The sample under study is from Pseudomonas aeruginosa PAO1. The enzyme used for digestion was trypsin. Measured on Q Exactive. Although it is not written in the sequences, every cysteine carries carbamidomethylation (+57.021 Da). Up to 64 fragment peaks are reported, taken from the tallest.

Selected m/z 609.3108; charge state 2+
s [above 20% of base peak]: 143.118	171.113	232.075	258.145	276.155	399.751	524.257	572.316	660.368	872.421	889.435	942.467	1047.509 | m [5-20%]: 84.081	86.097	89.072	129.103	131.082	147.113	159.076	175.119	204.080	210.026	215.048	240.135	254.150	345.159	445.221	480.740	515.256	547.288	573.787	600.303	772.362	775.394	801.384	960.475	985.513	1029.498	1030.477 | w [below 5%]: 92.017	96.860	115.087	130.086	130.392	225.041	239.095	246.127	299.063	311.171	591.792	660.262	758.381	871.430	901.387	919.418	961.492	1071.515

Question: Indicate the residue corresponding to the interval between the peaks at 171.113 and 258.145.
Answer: Between the peaks lies a gap of 87.032, matching serine (S), for which the residue mass is 87.032.

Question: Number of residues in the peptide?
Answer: 11 residues in total.

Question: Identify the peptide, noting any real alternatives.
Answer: AVSANDIRDEK - 99%

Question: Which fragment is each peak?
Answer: a2 (143.12), y9 (1047.51), y9(2+) (524.26), b2 (171.11), b3 (258.15), y5 (660.37), b9 (942.47), y7 (889.44), y2 (276.16), y8 (960.48), y10(2+) (573.79), y1 (147.11), b3-H2O (240.14), L/I immonium (86.10), y1-H2O (129.10), y6 (775.39), y8(2+) (480.74), internal SA-CO (131.08), y9-NH3 (1030.48), K-NH3 immonium (84.08), parent-H2O(2+) (600.30), y4 (547.29), y9-H2O (1029.50), internal SA (159.08), y7(2+) (445.22), y9-H2O(2+) (515.26), y1-NH3 (130.09), y7-H2O (871.43), b4-H2O (311.17), b10 (1071.52)